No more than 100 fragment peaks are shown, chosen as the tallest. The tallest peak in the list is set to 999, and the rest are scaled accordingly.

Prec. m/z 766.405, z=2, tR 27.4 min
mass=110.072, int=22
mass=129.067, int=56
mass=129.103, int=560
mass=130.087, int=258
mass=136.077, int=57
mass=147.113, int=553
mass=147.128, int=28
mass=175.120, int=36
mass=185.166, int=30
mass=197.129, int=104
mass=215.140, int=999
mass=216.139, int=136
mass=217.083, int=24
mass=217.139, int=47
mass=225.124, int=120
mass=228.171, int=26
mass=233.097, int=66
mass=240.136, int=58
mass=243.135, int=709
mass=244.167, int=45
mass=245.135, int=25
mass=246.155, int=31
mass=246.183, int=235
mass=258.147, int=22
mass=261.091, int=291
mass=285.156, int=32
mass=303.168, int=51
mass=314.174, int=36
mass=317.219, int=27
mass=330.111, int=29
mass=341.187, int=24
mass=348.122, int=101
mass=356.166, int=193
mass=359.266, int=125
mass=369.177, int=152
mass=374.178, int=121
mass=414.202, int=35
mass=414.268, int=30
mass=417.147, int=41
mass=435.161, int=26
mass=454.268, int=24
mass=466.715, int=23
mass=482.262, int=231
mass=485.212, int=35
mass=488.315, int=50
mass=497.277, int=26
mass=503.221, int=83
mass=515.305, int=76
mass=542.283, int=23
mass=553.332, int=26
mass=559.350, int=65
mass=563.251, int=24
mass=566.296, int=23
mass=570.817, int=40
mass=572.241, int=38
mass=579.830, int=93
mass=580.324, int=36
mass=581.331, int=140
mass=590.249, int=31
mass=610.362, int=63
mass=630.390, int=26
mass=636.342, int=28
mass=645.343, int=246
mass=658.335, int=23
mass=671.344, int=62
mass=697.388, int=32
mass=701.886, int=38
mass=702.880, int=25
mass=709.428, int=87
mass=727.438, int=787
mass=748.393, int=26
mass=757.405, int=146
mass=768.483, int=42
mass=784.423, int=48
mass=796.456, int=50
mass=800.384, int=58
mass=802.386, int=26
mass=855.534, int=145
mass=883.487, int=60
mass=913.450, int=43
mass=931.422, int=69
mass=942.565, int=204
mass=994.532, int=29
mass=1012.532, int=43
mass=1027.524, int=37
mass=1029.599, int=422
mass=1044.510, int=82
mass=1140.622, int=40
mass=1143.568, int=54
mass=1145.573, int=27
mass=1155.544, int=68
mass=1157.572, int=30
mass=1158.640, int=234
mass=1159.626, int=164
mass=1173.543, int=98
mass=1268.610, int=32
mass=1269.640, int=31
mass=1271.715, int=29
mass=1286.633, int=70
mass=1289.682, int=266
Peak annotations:
- 147.113: y1
- 246.183: y2
- 359.266: y3
- 488.315: y4
- 559.350: y5
- 630.390: y6
- 727.438: y7
- 855.534: y8
- 942.565: y9
- 1029.599: y10
- 515.305: y10^2+
- 1158.640: y11
- 579.830: y11^2+
- 1289.682: y12
- 645.343: y12^2+
- 701.886: y13^2+
- 243.135: b2
- 374.178: b3
- 503.221: b4
- 590.249: b5
- 1044.510: b10
- 1173.543: b11
- 1286.633: b12
- 129.103: y1-18
- 130.087: y1-17
- 228.171: y2-18
- 709.428: y7-18
- 1140.622: y11-18
- 570.817: y11-18^2+
- 636.342: y12-18^2+
- 225.124: b2-18
- 356.166: b3-18
- 485.212: b4-18
- 572.241: b5-18
- 1155.544: b11-18
- 1268.610: b12-18
- 215.140: a2
- 757.405: precursor-18^2+
- 217.083: int ES
- 217.139: int IM-28
- 233.097: int ME-28
- 240.136: int PAA
- 245.135: int IM
- 261.091: int ME
- 285.156: int SSK-18
- 303.168: int SSK
- 314.174: int AEL
- 330.111: int MES-18
- 348.122: int MES
- 369.177: int PAAE
- 482.262: int PAAEL
- 581.331: int PAAELV
Candidates, best first:
  EIMESSKPAAELVK (high)
Modifications: none; Matched intensity: 81%; Backbone bonds with an ion: 13 of 13; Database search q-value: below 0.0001

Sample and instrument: The protease used was trypsin. Fragmentation technique: HCD.